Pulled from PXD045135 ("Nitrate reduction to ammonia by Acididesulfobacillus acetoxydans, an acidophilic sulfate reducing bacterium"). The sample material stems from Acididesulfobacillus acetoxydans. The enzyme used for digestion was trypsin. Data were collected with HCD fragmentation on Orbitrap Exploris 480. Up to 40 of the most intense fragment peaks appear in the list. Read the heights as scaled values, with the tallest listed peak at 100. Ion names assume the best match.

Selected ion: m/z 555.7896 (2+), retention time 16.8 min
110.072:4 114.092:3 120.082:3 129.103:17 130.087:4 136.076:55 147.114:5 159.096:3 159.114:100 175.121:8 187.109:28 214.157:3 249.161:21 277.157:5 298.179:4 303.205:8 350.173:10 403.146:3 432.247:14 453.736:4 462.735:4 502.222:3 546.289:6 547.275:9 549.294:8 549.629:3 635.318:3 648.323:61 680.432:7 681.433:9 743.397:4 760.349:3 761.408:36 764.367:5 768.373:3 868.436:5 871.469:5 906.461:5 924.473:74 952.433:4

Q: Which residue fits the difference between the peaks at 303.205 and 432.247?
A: The spacing of 129.042 matches glutamate (E), whose residue mass is 129.043.

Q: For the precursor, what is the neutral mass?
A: 1109.565 Da, from (m/z − 1.00728) × 2.

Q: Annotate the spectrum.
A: 147.114 y1 | 303.205 y3 | 432.247 y4 | 547.275 y5 | 648.323 y6 | 761.408 y7 | 924.473 y8 | 462.735 y8^2+ | 187.109 b2 | 350.173 b3 | 129.103 y1-18 | 130.087 y1-17 | 743.397 y7-18 | 906.461 y8-18 | 453.736 y8-18^2+ | 159.114 a2 | 249.161 internal-YL-28 | 277.157 internal-YL | 403.146 internal-TDEG | 136.076 Imm-Y

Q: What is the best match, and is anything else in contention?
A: SVYLTDEGVK [almost certain, 99%]

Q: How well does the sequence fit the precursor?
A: Error in ppm: +3.8 (calculated m/z 555.7875).

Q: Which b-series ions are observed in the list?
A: b2 and b3.

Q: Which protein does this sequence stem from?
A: Winged helix-turn-helix DNA-binding domain protein (DEACI_0401, A0A8S0W1V4), residues 57 to 66.

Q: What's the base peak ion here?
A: The peak at m/z 159.114 is the ion a2, which here means the first 2 residues (SV), charge 1+, minus CO.